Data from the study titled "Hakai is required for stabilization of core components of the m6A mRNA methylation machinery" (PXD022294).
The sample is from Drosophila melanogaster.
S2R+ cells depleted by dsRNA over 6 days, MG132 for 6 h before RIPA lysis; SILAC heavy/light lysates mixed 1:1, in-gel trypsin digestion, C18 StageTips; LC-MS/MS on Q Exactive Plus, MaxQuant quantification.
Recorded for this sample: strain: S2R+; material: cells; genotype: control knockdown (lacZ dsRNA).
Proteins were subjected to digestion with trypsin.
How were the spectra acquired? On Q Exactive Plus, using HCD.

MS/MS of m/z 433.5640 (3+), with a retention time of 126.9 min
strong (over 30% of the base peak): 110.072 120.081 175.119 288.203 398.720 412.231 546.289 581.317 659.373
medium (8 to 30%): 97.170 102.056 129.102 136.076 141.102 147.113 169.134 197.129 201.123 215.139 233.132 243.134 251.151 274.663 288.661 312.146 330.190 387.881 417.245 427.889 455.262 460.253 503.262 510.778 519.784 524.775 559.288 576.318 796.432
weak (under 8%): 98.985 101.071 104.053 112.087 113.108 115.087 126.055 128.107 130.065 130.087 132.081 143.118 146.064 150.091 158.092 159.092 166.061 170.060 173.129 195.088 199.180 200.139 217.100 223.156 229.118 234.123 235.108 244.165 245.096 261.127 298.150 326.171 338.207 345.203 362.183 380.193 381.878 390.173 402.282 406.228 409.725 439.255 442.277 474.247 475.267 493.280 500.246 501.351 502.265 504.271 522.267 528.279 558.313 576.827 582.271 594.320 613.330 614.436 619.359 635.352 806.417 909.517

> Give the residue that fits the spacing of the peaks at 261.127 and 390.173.
Observed 129.046, residue mass 129.043, matched to glutamate (E).

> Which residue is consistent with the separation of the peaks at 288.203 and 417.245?
The gap is 129.042, which matches glutamate (E), residue mass 129.043.

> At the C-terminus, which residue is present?
R, that is, arginine.

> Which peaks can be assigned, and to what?
y1 +R = 175.12; y2 +L = 288.20; y3 +E = 417.25; y4 +E = 546.29; y5 +I = 659.37; y5++ = 330.19; y6 +H = 796.43; y6++ = 398.72; y7 +I = 909.52; y7++ = 455.26; y8++ +E = 519.78; b2 +M(ox)L = 261.13; b3 +E = 390.17; y1-NH3 = 158.09; y4-H2O = 528.28; y8-H2O++ = 510.78; b2-CH4SO = 197.13; b3-CH4SO = 326.17; b4-CH4SO = 439.26; b5-CH4SO = 576.32; a2 = 233.13; p-CH4SO+++ = 412.23; p-NH3+++ = 427.89; internal-LE-CO = 215.14; internal-IH-CO = 223.16; internal-LE = 243.13; internal-IH = 251.15; internal-EIH-H2O = 362.18; internal-EIH = 380.19; internal-LEIH = 493.28; E immonium = 102.06; M immonium = 104.05; H immonium = 110.07; R-NH3 immonium = 112.09

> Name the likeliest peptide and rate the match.
1) M(ox)LEIHIEELR | 99%

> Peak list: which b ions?
b2 and b3.

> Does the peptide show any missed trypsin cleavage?
No.

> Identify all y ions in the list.
y1, y2, y3, y4, y5, y6, y7 and y8.

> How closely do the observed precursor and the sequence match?
Taking 433.5640 as the calculated m/z, the error equals +0.1 ppm.